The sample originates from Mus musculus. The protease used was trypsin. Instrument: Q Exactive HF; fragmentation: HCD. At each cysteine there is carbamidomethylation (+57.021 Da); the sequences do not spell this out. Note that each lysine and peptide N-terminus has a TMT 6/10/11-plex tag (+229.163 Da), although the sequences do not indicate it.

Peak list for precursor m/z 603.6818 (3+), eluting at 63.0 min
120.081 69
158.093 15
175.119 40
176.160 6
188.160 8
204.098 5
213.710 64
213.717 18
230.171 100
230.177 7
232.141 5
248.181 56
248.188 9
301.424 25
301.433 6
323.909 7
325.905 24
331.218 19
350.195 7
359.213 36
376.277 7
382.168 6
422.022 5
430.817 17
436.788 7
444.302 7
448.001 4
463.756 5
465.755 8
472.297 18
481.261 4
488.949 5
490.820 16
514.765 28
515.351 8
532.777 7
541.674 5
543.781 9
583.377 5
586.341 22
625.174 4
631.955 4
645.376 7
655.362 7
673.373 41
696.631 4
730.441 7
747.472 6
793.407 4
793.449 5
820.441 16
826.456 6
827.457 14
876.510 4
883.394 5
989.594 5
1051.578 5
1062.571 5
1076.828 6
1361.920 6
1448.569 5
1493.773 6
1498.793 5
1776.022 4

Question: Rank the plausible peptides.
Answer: ELNSFLESQKR
Assignment confidence: near certain

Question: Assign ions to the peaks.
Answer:
mz,ion
120.08,imm F
158.09,y1-NH3+
175.12,y1+
230.17,tag ion
331.22,a1+
359.21,b1+
444.30,a2+
472.30,b2+
515.35,y2-NH3+
586.34,b3+
645.38,a4+
655.36,b4-H2O+
673.37,b4+
730.44,y4-NH3+
747.47,y4+
820.44,b5+
876.51,y5+
989.59,y6+
1062.57,b7+

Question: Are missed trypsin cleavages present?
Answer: 1, C-terminal to K10.

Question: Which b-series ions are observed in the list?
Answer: b1, b2, b3, b4, b5 and b7.

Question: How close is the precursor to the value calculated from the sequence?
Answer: Calc. m/z 603.6805, error +2.1 ppm.